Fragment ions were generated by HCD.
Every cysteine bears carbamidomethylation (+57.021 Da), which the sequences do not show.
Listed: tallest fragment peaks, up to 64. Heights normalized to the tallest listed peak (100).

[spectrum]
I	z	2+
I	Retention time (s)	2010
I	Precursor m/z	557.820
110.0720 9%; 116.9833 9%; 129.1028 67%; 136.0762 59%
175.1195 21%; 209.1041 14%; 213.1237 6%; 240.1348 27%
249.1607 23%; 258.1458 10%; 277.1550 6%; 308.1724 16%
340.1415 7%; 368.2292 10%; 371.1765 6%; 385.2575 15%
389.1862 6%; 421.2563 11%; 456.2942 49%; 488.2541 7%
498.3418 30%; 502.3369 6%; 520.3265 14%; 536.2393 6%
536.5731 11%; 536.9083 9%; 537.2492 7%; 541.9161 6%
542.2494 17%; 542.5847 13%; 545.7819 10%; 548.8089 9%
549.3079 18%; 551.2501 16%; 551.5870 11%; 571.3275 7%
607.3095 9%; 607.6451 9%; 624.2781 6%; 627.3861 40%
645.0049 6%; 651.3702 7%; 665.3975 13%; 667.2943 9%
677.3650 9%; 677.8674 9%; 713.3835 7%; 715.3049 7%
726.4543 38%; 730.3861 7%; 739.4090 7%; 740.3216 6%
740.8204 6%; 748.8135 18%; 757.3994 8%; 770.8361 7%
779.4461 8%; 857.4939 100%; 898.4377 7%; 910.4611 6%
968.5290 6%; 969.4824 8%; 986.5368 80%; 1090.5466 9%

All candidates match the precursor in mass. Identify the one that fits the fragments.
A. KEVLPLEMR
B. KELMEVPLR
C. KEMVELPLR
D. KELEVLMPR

Which one? C, KEMVELPLR. Matches among the b and y ions: 4 for A, 6 for B, 11 for C and 4 for D.

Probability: 0.99
Matched peaks: 175.1195 y1, 385.2575 y3, 498.3418 y4, 627.3861 y5, 726.4543 y6, 857.4939 y7, 986.5368 y8, 258.1458 b2, 389.1862 b3, 488.2541 b4, 730.3861 b6, 368.2292 y3-NH3, 968.5290 y8-H2O, 240.1348 b2-H2O, 371.1765 b3-H2O, 549.3079 prec-NH3 2+